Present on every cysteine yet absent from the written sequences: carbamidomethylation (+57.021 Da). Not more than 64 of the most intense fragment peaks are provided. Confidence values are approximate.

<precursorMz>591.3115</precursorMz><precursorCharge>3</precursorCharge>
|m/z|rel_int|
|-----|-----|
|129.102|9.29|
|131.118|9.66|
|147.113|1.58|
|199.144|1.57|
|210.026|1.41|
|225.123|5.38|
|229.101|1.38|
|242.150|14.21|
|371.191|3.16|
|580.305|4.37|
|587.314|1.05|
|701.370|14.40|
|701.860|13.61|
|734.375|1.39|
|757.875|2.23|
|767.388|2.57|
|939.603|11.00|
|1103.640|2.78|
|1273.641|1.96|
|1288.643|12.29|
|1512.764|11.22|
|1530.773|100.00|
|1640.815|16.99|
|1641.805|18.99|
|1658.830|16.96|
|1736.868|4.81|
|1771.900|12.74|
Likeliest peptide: LQEIEELEREAERK 90%
PTMs: none
Molecular formula: C74H126N22O28
Calculated monoisotopic mass: 1770.9112 Da
Precursor mass error: +0.8 ppm
Bond coverage: 6 of 13
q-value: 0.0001
Protein's organism: Homo sapiens
Precursor neutral mass: 1770.913 Da
Order taken from the database: E6-R13
Peak annotations:
- y1-H2O, 129.102
- y1, 147.113
- b2-NH3, 225.123
- b2, 242.150
- b3, 371.191
- y9^2, 580.305
- y11^2, 701.370
- y10, 1288.643
- y12-H2O, 1512.764
- y12, 1530.773
- y13-H2O, 1640.815
- y13-NH3, 1641.805
- y13, 1658.830

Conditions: In terms of species, the sample is from Homo sapiens. Conditions of this sample: strain: HCT116; material: cells; treatment: DSP crosslinking; extract: immunoprecipitation, on-bead tryptic digest. Proteins were cut into peptides with trypsin. Instrument used: Q Exactive Plus. The peak lists were processed by MaxQuant, which moves fragments of known charge to their 1+ m/z.